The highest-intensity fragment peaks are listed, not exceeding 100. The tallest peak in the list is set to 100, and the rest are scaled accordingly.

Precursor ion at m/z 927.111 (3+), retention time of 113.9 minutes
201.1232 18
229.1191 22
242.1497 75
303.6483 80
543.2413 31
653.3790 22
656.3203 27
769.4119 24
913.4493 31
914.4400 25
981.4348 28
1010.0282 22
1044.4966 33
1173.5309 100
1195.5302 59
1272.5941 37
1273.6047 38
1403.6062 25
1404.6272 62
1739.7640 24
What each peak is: y6 = 653.3790, y9 +MME = 1044.4966, y10 +E = 1173.5309, y11 +V = 1272.5941, b3 +IGA = 242.1497, b6 +ADD = 543.2413, b7 +L = 656.3203, b8 +I = 769.4119, b10 +SG = 913.4493, int(IS) = 201.1232, int(DL) = 229.1191, y11 M+1 = 1273.6047
Call: IGAADDLISGQSTFMVEMMEANHAIK
Match confidence: highly likely, 90%
Other possibilities: none
PTMs: none; Formula: C118H191N31O40S3; Intensity explained: 59%; Bond coverage: 9 of 25; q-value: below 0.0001; Protein: DNA mismatch repair protein MutS (mutS, Q8DRW8); Taxon: Streptococcus mutans; Observed mass: 2778.311 Da; Order not fixed by the main ion series: I1-A3, A4-D6, S9-G10, Q11-M15, M18-E20, A21-K26

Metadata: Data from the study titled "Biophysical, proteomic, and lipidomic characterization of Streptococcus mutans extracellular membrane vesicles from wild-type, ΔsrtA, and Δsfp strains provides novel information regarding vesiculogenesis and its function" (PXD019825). The sample was taken from Streptococcus mutans serotype C. Experimental condition: material: cytoplasmic membrane; medium: Terleckyj defined medium; genotype: srtA deletion. The sample was digested using trypsin. These spectra were measured on Q Exactive HF.